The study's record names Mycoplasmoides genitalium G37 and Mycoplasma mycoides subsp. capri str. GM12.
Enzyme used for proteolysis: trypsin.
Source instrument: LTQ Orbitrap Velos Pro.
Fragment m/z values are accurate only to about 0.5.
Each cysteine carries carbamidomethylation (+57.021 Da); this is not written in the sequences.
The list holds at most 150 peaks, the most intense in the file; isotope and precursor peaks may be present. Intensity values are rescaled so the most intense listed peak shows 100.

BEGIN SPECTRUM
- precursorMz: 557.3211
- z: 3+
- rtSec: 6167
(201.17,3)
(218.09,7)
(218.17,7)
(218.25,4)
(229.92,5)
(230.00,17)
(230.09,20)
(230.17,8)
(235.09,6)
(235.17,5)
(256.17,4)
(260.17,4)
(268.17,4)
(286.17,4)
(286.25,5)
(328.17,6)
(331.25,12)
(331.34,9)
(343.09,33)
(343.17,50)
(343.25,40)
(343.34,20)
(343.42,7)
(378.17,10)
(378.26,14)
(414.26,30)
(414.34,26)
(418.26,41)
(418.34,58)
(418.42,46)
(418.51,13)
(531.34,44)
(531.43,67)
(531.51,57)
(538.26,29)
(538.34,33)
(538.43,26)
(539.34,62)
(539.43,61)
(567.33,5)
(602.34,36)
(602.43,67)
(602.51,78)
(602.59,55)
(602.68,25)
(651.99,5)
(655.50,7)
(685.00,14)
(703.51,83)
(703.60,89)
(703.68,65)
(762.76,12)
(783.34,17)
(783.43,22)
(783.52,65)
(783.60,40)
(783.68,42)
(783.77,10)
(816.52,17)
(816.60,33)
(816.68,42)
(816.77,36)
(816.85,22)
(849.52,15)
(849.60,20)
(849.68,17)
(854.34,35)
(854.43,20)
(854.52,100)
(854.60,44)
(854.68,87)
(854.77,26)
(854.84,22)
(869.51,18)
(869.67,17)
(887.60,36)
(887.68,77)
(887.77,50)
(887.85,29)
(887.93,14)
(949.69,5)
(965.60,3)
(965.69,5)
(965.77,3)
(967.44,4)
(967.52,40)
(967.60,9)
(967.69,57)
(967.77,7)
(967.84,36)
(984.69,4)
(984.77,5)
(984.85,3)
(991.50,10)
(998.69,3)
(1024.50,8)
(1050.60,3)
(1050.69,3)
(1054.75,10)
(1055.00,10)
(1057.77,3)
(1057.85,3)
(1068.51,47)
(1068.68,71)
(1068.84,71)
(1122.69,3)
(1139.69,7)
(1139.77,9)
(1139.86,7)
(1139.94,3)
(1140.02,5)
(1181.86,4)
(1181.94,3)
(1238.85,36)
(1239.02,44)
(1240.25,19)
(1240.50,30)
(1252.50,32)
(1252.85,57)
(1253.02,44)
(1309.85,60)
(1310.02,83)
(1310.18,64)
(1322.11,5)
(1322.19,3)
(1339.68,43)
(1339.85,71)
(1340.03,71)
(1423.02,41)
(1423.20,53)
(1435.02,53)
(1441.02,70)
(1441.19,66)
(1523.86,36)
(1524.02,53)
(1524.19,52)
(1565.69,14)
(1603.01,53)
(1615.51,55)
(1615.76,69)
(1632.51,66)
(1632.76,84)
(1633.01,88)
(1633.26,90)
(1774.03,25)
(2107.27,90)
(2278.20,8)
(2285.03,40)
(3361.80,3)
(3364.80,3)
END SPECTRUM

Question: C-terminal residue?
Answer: Lysine [K].

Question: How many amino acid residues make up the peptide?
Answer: The peptide is 17 residues long.

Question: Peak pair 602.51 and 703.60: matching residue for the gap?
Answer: The peaks are 101.09 apart, matching threonine (T) with residue mass 101.05.

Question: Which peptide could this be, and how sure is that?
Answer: NDLAAQGIALTALSLAK (99%)

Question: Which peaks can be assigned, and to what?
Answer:
201.17: y2-NH3
218.17: y2
230.09: b2
331.25: y3
343.17: b3
414.26: b4
418.34: y4
531.43: y5
602.51: y6
655.50: y14-H2O^2
703.60: y7
762.76: b16^2
783.52: b8
816.68: y8
854.52: b9
869.67: y9-H2O
887.68: y9
949.69: b10-H2O
967.69: b10
1050.69: b11-H2O
1057.77: y11
1068.68: b11
1122.69: b12-NH3
1139.77: b12
1252.85: b13
1339.85: b14
1441.02: y15
1524.02: b16